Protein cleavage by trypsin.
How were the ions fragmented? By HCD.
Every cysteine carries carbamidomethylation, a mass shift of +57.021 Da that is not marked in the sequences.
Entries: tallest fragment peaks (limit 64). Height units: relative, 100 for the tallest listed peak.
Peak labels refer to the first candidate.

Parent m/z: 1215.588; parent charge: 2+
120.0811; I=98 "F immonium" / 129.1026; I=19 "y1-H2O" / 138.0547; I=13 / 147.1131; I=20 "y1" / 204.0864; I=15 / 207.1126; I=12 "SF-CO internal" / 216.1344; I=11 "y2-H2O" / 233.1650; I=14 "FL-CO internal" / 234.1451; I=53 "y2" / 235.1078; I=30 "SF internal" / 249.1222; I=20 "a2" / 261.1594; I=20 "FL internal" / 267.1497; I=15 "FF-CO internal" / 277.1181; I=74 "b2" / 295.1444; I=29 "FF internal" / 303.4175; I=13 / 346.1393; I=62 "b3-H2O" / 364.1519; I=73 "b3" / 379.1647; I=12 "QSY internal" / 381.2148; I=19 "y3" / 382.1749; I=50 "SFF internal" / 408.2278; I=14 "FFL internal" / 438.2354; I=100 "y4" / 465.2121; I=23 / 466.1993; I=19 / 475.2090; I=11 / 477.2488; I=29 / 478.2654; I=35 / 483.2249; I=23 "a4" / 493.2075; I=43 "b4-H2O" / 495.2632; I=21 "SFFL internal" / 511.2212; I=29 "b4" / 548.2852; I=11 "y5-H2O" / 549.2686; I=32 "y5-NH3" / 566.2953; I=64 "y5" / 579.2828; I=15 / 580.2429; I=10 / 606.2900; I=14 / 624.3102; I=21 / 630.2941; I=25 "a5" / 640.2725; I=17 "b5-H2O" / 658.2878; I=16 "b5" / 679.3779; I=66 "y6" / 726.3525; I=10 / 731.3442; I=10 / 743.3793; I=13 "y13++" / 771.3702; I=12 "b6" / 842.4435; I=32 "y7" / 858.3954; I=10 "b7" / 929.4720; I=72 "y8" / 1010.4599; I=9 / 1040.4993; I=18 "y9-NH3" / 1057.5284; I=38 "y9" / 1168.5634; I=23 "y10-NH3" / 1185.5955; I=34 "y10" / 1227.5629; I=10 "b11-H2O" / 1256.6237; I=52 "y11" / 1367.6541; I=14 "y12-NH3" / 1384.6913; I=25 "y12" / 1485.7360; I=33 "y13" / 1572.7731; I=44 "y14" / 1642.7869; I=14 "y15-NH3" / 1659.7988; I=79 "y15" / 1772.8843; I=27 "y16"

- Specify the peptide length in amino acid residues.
  It contains 21 residues.

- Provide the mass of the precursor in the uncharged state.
  From (m/z − 1.00728) × 2 we get 2429.161 Da.

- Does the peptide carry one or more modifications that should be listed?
  No modifications to list.

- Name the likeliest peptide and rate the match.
  - FESFFLSSTQAQQSYLQGFSK: confident

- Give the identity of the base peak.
  The ion y4 gives the peak at m/z 438.2354; it corresponds to the last 4 residues (GFSK), charge 1+.

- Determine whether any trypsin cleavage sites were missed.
  No missed sites.

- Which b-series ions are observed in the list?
  b2, b3, b4, b5, b6 and b7.

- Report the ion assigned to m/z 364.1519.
  You are looking at b3 at m/z 364.1519, which corresponds to the first 3 residues (FES), charge 1+.